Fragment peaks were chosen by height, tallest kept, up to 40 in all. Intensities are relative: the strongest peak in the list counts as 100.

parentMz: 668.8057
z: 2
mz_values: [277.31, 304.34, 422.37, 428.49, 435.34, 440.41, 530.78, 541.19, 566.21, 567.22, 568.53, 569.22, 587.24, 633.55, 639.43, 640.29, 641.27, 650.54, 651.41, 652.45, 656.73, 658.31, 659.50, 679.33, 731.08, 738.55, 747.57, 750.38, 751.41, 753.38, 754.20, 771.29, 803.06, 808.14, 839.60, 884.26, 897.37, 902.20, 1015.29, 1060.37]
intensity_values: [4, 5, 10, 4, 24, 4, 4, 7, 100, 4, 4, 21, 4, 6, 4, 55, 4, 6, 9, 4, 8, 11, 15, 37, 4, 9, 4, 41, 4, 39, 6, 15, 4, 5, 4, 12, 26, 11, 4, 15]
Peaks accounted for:
m/z 277.31: b2
m/z 304.34: y2
m/z 422.37: b3-18
m/z 435.34: y3
m/z 530.78: y8^2
m/z 566.21: y4
m/z 567.22: y4 isotope
m/z 569.22: b4-18
m/z 587.24: b4
m/z 640.29: b5-18
m/z 641.27: b5-18 isotope
m/z 658.31: b5
m/z 659.50: precursor-18^2
m/z 679.33: y5
m/z 750.38: y6
m/z 751.41: y6 isotope
m/z 753.38: b6-18
m/z 754.20: b6-18 isotope
m/z 771.29: b6
m/z 884.26: b7-18
m/z 897.37: y7
m/z 902.20: b7
m/z 1060.37: y8
Candidates:
1) EFYFAIMMER [99%]
Elemental formula: C62H89N13O16S2
Error: -1.7 ppm
Intensity explained: 84%
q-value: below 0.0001
Measured neutral mass: 1335.597 Da
Order taken from the database: E1-F2, E9-R10

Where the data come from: Organism: Bemisia tabaci. Recorded for this sample: material: whole adult insects; medium: cotton seedlings. Cleavage enzyme: trypsin. The instrument in this experiment was LTQ Orbitrap Velos. Fragment tolerance: 0.5 m/z.